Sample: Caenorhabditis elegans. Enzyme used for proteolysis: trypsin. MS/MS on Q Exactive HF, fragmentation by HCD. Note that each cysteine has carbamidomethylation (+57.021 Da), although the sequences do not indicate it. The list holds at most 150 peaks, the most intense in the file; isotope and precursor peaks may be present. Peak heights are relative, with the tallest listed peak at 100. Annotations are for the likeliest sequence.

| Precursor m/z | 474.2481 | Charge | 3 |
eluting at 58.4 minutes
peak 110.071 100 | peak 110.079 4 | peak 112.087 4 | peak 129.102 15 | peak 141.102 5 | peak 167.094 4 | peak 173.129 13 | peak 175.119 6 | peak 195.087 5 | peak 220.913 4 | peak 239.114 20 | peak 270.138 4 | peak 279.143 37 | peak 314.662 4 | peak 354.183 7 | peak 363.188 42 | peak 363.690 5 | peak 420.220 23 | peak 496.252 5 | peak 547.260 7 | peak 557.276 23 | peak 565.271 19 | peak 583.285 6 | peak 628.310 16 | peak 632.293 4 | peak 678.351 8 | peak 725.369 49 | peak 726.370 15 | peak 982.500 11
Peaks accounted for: 110.07 = imm(H) | 112.09 = imm(R-NH3) | 175.12 = y1 | 239.11 = b2 | 270.14 = y5-H2O++ | 279.14 = y5++ | 314.66 = y6++ | 354.18 = y7-H2O++ | 363.19 = y7++ | 363.69 = y7++ 13C | 420.22 = y4 | 496.25 = b5 | 557.28 = y5 | 565.27 = b6-H2O | 583.29 = b6 | 628.31 = y6 | 678.35 = b7-H2O | 725.37 = y7 | 726.37 = y7 13C | 982.50 = y10
Putative IDs: {"HTTVGSIPAHSTGR": "99%"}
Molecular formula: C59H97N21O20
Monoisotopic mass: 1419.7219 Da
Mass error: +0.4 ppm
Explained intensity: 87%
Bonds covered: 9 of 13
Protein: Major facilitator superfamily (MFS) profile domain-containing protein (mct-6, O17328)
Precursor neutral mass: 1419.722 Da
Order taken from the database: H1-T2, T3-V4, S11-G13